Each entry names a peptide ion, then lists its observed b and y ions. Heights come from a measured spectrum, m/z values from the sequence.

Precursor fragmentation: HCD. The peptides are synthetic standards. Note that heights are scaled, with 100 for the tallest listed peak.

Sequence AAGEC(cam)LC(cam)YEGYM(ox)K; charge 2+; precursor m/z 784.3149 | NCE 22
- 143.081  11 b2
- 147.113  22 y1
- 200.103  10 b3
- 294.148  23 y2
- 329.146  35 b4
- 457.212  10 y3
- 489.176  18 b5
- 514.233  63 y4
- 602.260  32 b6
- 620.246  32 y9++
- 643.276  34 y5
- 684.767  12 y10++
- 713.278  76 y11++
- 762.291  19 b7
- 806.339  59 y6
- 925.354  14 b8
- 966.370  100 y7
- 1054.397  19 b9
- 1079.454  54 y8
- 1111.418  2 b10
- 1239.484  64 y9
- 1274.482  9 b11
- 1421.517  8 b12
- 1425.548  10 y11

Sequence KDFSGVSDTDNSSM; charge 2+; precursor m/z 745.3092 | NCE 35
- 150.058  100 y1
- 237.090  79 y2
- 244.129  38 b2
- 324.122  8 y3
- 391.198  29 b3
- 478.230  24 b4
- 535.251  20 b5
- 627.268  8 b12++
- 634.320  74 b6
- 721.352  18 b7
- 836.378  30 b8
- 937.426  12 b9
- 1052.453  40 b10
- 1166.496  14 b11

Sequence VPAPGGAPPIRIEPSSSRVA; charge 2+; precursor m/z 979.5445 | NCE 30
- 197.128  10 b2
- 268.166  8 b3
- 479.261  8 b6
- 550.298  18 b7
- 703.373  100 y7
- 704.899  32 y13++
- 832.416  8 y8
- 845.965  39 y17++
- 881.484  31 y18++
- 885.487  75 b18++
- 930.010  27 y19++
- 935.021  28 b19++
- 945.500  14 y9
- 1255.716  71 b13